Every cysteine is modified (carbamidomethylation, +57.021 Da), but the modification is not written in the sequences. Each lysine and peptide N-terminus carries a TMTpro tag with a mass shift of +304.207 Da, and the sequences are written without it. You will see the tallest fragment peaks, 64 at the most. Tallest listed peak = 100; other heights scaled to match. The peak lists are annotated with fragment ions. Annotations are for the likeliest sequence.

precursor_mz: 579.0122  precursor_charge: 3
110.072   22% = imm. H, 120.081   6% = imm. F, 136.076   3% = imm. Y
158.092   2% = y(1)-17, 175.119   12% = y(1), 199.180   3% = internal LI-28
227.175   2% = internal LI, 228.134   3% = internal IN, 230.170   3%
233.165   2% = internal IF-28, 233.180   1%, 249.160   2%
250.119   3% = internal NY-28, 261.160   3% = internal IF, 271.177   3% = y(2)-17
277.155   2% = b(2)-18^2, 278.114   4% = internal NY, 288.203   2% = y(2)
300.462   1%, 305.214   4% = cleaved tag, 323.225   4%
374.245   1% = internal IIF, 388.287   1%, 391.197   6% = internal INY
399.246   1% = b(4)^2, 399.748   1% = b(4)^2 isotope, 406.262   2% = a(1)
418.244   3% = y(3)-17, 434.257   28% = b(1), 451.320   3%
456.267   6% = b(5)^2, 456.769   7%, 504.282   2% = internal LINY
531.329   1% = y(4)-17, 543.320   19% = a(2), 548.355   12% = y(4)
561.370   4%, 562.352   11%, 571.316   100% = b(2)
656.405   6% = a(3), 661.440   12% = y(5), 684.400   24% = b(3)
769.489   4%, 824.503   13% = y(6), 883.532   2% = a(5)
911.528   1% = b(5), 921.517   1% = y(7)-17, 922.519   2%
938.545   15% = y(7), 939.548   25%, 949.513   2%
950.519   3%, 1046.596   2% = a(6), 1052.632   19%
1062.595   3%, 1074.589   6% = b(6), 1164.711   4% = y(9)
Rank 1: EHLINYIIFLR (0.99)
PTMs: only the fixed ones
Calculated monoisotopic mass: 1734.0153 Da
Explained intensity: 79%
Protein match: Transmembrane protein 41B (TMEM41B, A0A9F2QTL9)
Position in protein: 192-202

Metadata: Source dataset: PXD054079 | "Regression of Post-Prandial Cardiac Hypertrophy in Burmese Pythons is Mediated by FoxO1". Sample source (organism): Python bivittatus. Conditions of this sample: material: heart ventricle tissue; mixed: pooled feeding timepoints (TMT multiplex). The proteins underwent trypsin digestion. Instrument: Q Exactive HF-X. Processing: isotope clusters collapsed and converted to charge 1; other peaks left as measured.